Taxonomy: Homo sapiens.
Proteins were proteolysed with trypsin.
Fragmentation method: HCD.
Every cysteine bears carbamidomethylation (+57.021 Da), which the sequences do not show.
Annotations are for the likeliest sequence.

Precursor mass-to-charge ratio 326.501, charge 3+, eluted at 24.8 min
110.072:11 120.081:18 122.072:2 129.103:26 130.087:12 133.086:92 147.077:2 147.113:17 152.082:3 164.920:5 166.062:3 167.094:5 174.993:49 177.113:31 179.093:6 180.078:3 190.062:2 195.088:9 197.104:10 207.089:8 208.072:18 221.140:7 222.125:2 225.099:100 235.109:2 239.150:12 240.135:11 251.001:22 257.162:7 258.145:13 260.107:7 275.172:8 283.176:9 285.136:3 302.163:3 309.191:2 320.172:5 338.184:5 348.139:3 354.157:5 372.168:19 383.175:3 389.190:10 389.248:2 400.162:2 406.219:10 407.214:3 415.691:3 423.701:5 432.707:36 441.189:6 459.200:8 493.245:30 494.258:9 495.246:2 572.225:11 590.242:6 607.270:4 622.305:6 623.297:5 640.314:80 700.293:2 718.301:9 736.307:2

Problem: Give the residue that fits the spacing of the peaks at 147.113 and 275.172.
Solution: Gap: 128.059 | Match: glutamine (Q) | Residue mass: 128.059

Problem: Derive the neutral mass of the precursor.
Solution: Subtract 1.00728 from the m/z and multiply the result by 3: 976.481 Da.

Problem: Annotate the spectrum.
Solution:
y1 147.113
y2 275.172
y4 493.245
y5 640.314
y6++ 389.190
y7++ 432.707
b3 338.184
y1-H2O 129.103
y1-NH3 130.087
y2-H2O 257.162
y2-NH3 258.145
y5-H2O 622.305
y7-H2O++ 423.701
b3-H2O 320.172
internal SHF-H2O 354.157
internal SHF 372.168
internal SHFS 459.200
H immonium 110.072
F immonium 120.081

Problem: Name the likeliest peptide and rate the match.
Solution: LSHFSMQK, 0.99

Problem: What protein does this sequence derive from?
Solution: Leucine-rich repeat-containing protein 49 (LRRC49, Q8IUZ0), residues 519 to 526.

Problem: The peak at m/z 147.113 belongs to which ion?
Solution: For m/z 147.113, the assignment is y1: the last residue (K), charge 1+.